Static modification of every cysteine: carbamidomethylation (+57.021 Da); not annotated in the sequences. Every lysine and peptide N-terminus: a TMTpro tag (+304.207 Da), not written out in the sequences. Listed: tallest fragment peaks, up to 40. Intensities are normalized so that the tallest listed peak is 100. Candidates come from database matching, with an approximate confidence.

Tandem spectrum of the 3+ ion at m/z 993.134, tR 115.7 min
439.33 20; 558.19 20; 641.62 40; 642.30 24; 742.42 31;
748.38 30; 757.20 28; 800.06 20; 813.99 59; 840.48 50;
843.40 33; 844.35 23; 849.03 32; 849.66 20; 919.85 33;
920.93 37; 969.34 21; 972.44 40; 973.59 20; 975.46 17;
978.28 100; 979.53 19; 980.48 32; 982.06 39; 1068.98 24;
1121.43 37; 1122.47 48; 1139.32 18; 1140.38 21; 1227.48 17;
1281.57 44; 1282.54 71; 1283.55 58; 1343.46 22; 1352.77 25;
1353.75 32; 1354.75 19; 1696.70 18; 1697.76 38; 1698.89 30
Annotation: [(439.33, "y3"), (641.62, "y11^2"), (742.42, "y6"), (757.20, "b10^2"), (800.06, "b12-H3PO4^2"), (843.40, "y7"), (844.35, "y7+i"), (849.03, "b12^2"), (919.85, "y16^2"), (1121.43, "b7-H2O"), (1139.32, "b7"), (1281.57, "y11"), (1352.77, "y12"), (1696.70, "b12")]
Likeliest peptide: TS(ph)TFCGTPEFLAPEVLTDTSYTR
Probability: 45%
Other possibilities: TST(ph)FCGTPEFLAPEVLTDTSYTR (20%); T(ph)STFCGTPEFLAPEVLTDTSYTR (10%); TSTFCGT(ph)PEFLAPEVLTDTSYTR (10%)
From protein: Serine/threonine-protein kinase N1 (Pkn1, P70268) | Protein positions: 776-798 | Precursor neutral mass: 2976.380 Da

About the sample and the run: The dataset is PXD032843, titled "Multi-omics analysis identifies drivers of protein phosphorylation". The sample was sourced from Mus musculus. Sample details: strain: Collaborative Cross strains (mixed in multiplex); material: kidney; treatment: fasted 6 hours; extract: Fe-NTA phosphopeptide enrichment; multiplexed samples: male and female mice of 58 Collaborative Cross strains plus pooled reference. The protease here was trypsin. These are CID spectra. Fragment tolerance: 0.5 m/z.